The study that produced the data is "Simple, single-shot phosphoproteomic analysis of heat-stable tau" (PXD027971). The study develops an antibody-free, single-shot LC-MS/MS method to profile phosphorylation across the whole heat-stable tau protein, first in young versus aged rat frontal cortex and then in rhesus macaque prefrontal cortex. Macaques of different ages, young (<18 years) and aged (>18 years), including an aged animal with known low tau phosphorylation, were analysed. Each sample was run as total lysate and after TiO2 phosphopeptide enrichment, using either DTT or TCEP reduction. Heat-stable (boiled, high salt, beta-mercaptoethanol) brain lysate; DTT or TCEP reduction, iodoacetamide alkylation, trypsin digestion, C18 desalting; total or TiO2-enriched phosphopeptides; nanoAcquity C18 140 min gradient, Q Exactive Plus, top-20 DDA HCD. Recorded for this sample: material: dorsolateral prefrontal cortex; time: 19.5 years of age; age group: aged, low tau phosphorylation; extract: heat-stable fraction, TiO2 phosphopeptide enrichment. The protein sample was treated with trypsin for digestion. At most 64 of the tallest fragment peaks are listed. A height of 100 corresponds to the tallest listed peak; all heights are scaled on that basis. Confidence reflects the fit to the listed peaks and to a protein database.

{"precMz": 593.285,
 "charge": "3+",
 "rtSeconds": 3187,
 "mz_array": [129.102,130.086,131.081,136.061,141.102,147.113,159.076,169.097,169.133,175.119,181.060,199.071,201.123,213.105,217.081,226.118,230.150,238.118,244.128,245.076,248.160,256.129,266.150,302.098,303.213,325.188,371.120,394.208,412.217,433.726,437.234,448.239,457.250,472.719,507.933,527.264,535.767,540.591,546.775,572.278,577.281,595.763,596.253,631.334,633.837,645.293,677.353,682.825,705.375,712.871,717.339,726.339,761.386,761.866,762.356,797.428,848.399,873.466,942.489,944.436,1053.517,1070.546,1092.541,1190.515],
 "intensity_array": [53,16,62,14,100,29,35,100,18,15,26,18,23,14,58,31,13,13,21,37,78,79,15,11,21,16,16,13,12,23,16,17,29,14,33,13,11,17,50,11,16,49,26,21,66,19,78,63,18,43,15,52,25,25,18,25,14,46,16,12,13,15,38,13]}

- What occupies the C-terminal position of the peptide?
  K, lysine.

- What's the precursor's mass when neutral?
  With 1.00728 as the proton mass, (m/z − 1.00728) × 3 = 1776.833 Da.

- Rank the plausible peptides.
  SAPASPVQS[+79.9663]PAKEAETK (confident, 99%)

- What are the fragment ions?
  147.113 (y1) | 248.160 (y2) | 448.239 (y4) | 577.281 (y5) | 705.375 (y6) | 873.466 (y8) | 437.234 (y8(2+)) | 682.825 (y12(2+)) | 726.339 (y13(2+)) | 761.866 (y14(2+)) | 540.591 (y15(3+)) | 159.076 (b2) | 256.129 (b3) | 129.102 (y1-H2O) | 130.086 (y1-NH3) | 230.150 (y2-H2O) | 942.489 (y9-H3PO4) | 1070.546 (y10-H3PO4) | 633.837 (y12-H3PO4(2+)) | 677.353 (y13-H3PO4(2+)) | 717.339 (y13-H2O(2+)) | 712.871 (y14-H3PO4(2+)) | 238.118 (b3-H2O) | 131.081 (a2) | 141.102 (internal AP-CO) | 169.097 (internal AP) | 325.188 (internal PVQ) | 412.217 (internal SPVQ)